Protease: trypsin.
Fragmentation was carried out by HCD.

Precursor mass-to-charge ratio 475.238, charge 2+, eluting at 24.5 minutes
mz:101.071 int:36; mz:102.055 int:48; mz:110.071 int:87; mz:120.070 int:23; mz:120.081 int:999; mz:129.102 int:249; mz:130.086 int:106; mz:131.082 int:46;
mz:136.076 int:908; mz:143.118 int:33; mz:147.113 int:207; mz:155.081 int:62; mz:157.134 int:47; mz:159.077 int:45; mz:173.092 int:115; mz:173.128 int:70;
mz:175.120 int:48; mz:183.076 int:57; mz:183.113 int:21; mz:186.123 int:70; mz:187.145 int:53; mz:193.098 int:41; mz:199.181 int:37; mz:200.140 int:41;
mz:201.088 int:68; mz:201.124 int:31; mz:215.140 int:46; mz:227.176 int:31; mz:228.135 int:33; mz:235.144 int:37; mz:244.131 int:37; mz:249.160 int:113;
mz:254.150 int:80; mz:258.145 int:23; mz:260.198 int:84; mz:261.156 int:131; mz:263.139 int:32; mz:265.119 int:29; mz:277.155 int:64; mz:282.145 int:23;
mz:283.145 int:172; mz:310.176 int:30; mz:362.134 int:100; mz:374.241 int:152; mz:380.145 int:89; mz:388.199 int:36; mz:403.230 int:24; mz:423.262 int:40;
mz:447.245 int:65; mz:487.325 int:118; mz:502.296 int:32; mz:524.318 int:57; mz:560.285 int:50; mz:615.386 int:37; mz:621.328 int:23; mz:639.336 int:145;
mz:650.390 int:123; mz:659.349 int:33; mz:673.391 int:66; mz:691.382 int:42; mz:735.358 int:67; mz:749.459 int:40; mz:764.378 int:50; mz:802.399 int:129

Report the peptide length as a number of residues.
Its length is 7 residues.

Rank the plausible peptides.
FYDTYIK
Match probability: 99%

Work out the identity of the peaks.
Imm-F at 120.08, y1-H2O at 129.10, y1-NH3 at 130.09, Imm-Y at 136.08, y1 at 147.11, internal-YI-CO at 249.16, y2 at 260.20, internal-TY at 265.12, internal-YI at 277.16, a2 at 283.15, internal-YDT-H2O at 362.13, internal-YDT at 380.15, y3 at 423.26, y5-H2O at 621.33, y5 at 639.34, y6 at 802.40